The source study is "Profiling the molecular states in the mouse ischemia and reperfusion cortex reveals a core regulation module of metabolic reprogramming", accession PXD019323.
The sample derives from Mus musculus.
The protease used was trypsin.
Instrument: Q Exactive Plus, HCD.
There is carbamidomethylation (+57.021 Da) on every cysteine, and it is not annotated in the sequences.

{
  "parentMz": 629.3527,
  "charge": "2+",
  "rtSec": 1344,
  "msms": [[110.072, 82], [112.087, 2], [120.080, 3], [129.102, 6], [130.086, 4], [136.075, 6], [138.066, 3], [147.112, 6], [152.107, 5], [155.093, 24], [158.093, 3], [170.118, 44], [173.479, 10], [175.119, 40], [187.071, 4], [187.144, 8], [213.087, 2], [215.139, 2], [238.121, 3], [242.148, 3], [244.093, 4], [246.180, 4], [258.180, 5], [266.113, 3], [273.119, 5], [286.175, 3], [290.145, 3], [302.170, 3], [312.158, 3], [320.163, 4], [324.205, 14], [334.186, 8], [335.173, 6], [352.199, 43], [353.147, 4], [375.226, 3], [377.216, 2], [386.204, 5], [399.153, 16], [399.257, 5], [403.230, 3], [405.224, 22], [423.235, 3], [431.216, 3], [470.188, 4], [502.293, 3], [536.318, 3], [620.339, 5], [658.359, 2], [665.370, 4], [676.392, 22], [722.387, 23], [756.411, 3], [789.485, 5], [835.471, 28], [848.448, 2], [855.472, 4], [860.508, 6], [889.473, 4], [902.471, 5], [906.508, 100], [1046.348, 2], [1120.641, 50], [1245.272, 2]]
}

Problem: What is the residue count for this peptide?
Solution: Number of residues: 10.

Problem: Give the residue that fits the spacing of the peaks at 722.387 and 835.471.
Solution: It works out to 113.084, which fits leucine or isoleucine (L/I) (residue mass 113.084).

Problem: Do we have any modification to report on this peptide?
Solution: Yes, as follows: hydroxyisobutyrylation on K2.

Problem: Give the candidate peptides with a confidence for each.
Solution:
  HK(hib)ALGYVLDR (high)

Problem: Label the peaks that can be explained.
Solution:
- H immonium, 110.072
- R-NH3 immonium, 112.087
- Y immonium, 136.075
- y1-NH3, 158.093
- y1, 175.119
- int. ALG, 242.148
- int. K(hib)A-CO, 258.180
- y2-NH3, 273.119
- int. K(hib)A, 286.175
- y2, 290.145
- int. GYV, 320.163
- a2, 324.205
- b2-H2O, 334.186
- b2-NH3, 335.173
- b2, 352.199
- y3-NH3, 386.204
- y3, 403.230
- b3-H2O, 405.224
- b3, 423.235
- y4, 502.293
- b4, 536.318
- p-H2O²⁺, 620.339
- y5, 665.370
- y6, 722.387
- b6, 756.411
- y7, 835.471
- b7, 855.472
- y8-NH3, 889.473
- y8, 906.508
- y9, 1120.641

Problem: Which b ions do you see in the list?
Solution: b2, b3, b4, b6 and b7.